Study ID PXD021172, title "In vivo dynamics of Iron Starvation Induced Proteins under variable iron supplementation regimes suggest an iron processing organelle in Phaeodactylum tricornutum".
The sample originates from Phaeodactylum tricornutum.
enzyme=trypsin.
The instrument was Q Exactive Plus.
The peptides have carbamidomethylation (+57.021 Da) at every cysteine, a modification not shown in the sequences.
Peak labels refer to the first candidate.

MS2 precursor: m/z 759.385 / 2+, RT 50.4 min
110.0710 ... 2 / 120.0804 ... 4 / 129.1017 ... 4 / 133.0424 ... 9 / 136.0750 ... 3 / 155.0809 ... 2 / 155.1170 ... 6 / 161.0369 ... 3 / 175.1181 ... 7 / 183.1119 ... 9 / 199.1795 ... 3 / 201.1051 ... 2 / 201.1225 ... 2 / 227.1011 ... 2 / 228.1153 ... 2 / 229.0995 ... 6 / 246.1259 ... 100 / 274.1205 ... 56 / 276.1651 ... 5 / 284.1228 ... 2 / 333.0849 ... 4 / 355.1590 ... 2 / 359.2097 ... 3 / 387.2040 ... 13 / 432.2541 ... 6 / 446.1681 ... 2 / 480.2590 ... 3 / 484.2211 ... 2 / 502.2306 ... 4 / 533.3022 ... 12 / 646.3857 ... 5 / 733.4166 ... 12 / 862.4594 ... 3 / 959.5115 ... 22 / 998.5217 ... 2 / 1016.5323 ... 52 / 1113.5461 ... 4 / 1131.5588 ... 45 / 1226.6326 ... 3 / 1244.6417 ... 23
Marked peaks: a1 at 133.0424, int(GP) at 155.0809, y1 at 175.1181, int(SI-H2O) at 183.1119, int(SI) at 201.1225, int(PE) at 227.1011, a2 at 246.1259, b2 at 274.1205, y2 at 276.1651, int(GPE) at 284.1228, a3 at 359.2097, b3 at 387.2040, y4 at 432.2541, y9 2+ at 480.2590, b4-H2O at 484.2211, b4 at 502.2306, y5 at 533.3022, y6 at 646.3857, y7 at 733.4166, y8 at 862.4594, y9 at 959.5115, y10-H2O at 998.5217, y10 at 1016.5323, y11-H2O at 1113.5461, y11 at 1131.5588, y12-H2O at 1226.6326, y12 at 1244.6417
Proposed peptide: CLIDGPESITGVTR [0.99]
PTMs: only the fixed ones; Monoisotopic mass: 1516.7555 Da; Explained intensity: 90%; Taxon: Phaeodactylum tricornutum; Measured neutral mass: 1516.755 Da; Residues whose order the peaks leave open: C1-L2, G11-V12